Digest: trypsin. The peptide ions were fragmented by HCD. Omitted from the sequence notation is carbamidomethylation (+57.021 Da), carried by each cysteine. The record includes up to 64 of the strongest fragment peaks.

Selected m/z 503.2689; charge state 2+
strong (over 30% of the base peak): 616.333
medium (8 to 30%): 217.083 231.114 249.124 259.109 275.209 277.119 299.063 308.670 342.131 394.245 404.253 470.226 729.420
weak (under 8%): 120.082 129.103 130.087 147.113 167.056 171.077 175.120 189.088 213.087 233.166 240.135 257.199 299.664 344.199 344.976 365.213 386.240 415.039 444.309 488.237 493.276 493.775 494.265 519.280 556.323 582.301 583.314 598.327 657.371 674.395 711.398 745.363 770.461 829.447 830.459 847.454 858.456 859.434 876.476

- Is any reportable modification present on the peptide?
  No.

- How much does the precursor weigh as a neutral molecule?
  That works out to 1004.523 Da: (m/z − 1.00728) × 2.

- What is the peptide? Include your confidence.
  EFIPDEKK
Conf.: 99%

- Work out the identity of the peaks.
  616.33 (y5), 249.12 (a2), 277.12 (b2), 308.67 (y5^2+), 729.42 (y6), 470.23 (internal PDEK), 342.13 (internal PDE), 275.21 (y2), 259.11 (b2-H2O), 404.25 (y3), 129.10 (y1-H2O), 494.27 (prec-H2O^2+), 519.28 (y4), 386.24 (y3-H2O), 147.11 (y1), 598.33 (y5-H2O), 213.09 (internal PD), 120.08 (F immonium), 299.66 (y5-H2O^2+), 130.09 (y1-NH3), 365.21 (y6^2+), 257.20 (y2-H2O)

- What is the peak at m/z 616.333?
  The peak at m/z 616.333 comes from y5, that is, the last 5 residues (PDEKK), charge 1+.